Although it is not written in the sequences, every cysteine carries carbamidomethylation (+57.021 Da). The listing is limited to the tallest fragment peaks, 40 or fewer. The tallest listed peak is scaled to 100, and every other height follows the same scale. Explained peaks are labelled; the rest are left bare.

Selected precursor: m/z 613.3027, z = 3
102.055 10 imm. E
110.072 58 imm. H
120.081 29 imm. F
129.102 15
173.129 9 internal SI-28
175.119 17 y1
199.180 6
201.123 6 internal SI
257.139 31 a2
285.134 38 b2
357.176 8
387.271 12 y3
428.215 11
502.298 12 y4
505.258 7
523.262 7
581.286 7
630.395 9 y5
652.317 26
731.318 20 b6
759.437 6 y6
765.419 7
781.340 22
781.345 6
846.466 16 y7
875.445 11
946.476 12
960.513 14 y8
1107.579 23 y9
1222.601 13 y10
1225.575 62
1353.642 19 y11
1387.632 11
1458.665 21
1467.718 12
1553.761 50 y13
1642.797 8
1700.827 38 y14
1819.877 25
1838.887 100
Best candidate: HFSIMDFNSEKDIVR [confident, 99%]
Molecular formula: C81H124N22O25S
Calculated monoisotopic mass: 1836.8829 Da
Bond coverage: 12 of 14
Neutral mass: 1836.886 Da
Order not fixed by the main ion series: S3-I4, I13-V14

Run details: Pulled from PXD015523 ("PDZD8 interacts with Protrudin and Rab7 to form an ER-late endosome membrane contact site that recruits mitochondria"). The biological source of the sample is Homo sapiens. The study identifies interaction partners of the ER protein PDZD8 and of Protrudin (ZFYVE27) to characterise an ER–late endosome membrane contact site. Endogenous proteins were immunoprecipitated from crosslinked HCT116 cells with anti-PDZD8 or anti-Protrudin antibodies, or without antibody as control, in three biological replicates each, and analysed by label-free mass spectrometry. Sample details: strain: HCT116; material: cells; treatment: DSP crosslinking; extract: immunoprecipitation, on-bead tryptic digest. Digest: trypsin. The mass spectrometer used for acquisition was Q Exactive Plus. These are deconvoluted peaks, so an ion of higher charge, the precursor included, can appear at its 1+ m/z.